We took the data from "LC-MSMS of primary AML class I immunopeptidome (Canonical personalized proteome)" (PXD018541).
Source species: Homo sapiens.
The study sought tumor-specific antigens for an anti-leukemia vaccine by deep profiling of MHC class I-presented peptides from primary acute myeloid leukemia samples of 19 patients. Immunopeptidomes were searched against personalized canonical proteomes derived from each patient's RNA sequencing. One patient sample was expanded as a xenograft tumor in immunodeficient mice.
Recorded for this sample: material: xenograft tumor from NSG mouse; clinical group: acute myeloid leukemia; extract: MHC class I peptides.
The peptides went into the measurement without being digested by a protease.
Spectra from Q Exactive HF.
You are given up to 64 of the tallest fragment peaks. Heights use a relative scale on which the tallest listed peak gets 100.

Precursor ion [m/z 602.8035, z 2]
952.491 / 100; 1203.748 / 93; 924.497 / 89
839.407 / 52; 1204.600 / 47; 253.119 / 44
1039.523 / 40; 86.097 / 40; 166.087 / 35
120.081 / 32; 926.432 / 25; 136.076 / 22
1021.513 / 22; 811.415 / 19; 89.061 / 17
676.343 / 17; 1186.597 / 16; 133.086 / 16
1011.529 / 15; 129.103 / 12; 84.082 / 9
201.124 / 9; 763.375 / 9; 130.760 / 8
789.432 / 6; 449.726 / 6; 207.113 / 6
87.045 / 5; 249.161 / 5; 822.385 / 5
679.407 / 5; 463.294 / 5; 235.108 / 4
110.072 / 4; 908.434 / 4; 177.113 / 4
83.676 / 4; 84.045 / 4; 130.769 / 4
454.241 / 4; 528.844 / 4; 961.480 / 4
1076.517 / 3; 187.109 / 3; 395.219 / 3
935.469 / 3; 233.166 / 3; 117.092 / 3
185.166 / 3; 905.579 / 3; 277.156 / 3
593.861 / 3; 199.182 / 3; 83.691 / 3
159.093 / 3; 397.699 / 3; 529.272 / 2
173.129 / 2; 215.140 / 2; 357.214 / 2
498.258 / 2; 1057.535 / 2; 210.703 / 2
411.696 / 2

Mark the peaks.
166.087  y1
253.119  y2
529.272  y4
961.480  y7
1076.517  y8
676.343  b5
839.407  b6
952.491  b7
1039.523  b8
235.108  y2-H2O
822.385  b6-NH3
411.696  b6-NH3^2+
935.469  b7-NH3
1021.513  b8-H2O
811.415  a6
924.497  a7
1011.529  a8
1204.600  prec
173.129  int(LS-CO)
201.124  int(LS)
249.161  int(YL-CO)
277.156  int(YL)
84.045  Imm-E-H2O
84.082  Imm-K-NH3
86.097  Imm-L/I
120.081  Imm-F
136.076  Imm-Y

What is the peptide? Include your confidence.
KDRFEYLSF
Reliability: firm